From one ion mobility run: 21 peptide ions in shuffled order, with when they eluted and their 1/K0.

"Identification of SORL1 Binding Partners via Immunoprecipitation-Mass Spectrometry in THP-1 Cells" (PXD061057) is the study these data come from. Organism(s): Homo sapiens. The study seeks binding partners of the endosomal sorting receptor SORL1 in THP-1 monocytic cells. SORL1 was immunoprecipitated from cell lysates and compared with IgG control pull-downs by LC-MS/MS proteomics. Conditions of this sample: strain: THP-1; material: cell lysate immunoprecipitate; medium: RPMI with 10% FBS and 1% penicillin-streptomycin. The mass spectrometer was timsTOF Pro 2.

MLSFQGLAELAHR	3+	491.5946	55.3	0.794
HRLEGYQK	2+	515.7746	1.5	0.809
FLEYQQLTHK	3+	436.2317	32.7	0.732
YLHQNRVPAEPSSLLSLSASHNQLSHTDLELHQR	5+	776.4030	43.3	0.974
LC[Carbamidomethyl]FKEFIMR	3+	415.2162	47.2	0.756
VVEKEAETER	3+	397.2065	9.7	0.724
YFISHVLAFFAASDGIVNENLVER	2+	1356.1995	67.9	1.400
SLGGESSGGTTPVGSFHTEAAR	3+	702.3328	31.0	0.860
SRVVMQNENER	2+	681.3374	11.8	0.943
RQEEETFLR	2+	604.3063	21.1	0.893
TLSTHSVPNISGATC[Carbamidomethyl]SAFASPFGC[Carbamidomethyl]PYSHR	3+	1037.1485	50.1	1.015
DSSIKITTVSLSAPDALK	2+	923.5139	51.1	1.118
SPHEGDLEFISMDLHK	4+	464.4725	44.7	0.764
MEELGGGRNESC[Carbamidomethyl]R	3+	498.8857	14.6	0.761
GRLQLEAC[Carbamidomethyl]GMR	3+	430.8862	25.7	0.760
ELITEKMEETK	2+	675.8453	27.0	0.962
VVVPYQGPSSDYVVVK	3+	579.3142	46.9	0.883
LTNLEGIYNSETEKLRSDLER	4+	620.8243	54.4	0.874
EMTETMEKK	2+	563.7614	11.3	0.863
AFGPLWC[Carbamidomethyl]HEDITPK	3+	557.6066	45.5	0.837
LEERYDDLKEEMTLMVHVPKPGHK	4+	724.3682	45.6	0.950